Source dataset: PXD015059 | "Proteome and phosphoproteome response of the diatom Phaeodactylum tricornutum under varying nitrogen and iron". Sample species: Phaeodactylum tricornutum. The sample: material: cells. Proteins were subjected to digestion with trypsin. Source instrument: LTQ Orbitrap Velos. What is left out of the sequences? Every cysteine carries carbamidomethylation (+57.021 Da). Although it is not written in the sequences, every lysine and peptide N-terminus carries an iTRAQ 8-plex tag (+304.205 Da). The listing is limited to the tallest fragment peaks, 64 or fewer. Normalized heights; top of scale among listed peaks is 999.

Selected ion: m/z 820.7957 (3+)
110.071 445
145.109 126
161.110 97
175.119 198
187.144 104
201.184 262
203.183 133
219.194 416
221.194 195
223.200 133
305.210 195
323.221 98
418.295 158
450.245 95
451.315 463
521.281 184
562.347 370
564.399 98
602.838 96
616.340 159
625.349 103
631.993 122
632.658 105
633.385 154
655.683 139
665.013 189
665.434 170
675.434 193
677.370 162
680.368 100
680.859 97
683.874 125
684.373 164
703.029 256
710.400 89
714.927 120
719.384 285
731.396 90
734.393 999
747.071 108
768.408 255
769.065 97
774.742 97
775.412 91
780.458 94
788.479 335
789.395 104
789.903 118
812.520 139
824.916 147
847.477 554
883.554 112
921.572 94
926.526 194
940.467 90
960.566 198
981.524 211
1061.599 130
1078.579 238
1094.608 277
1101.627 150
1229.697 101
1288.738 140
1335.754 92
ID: GTVAFGSGLHQW(+31.99)AFTLK - good, 90%
Modifications: dioxidation on W12; Elemental formula: C100[13C]14H174N28[15N]2O30; Matched intensity: 32%; Backbone bonds with an ion: 11 of 16; Order taken from the database: G1-V3, G6-G8, F14-T15
Fragment assignments:
110.071 445 imm(H)
145.109 126 ?
161.110 97 ?
175.119 198 ?
187.144 104 ?
201.184 262 ?
203.183 133 ?
219.194 416 ?
221.194 195 ?
223.200 133 ?
305.210 195 whole tag
323.221 98 ?
418.295 158 ?
450.245 95 ?
451.315 463 y1
521.281 184 ?
562.347 370 b3
564.399 98 y2
602.838 96 ?
616.340 159 b10++
625.349 103 ?
631.993 122 ?
632.658 105 ?
633.385 154 b4
655.683 139 ?
665.013 189 ?
665.434 170 ?
675.434 193 ?
677.370 162 ?
680.368 100 b11++
680.859 97 ?
683.874 125 y8++
684.373 164 y8++ 13C
703.029 256 ?
710.400 89 ?
714.927 120 ?
719.384 285 ?
731.396 90 ?
734.393 999 ?
747.071 108 ?
768.408 255 ?
769.065 97 ?
774.742 97 ?
775.412 91 ?
780.458 94 b5
788.479 335 ?
789.395 104 b12++
789.903 118 b12++ 13C
812.520 139 y4
824.916 147 b13++
847.477 554 ?
883.554 112 y5
921.572 94 ?
926.526 194 ?
940.467 90 b15-NH3++
960.566 198 ?
981.524 211 b8
1061.599 130 ?
1078.579 238 ?
1094.608 277 b9
1101.627 150 y6
1229.697 101 y7
1288.738 140 ?
1335.754 92 ?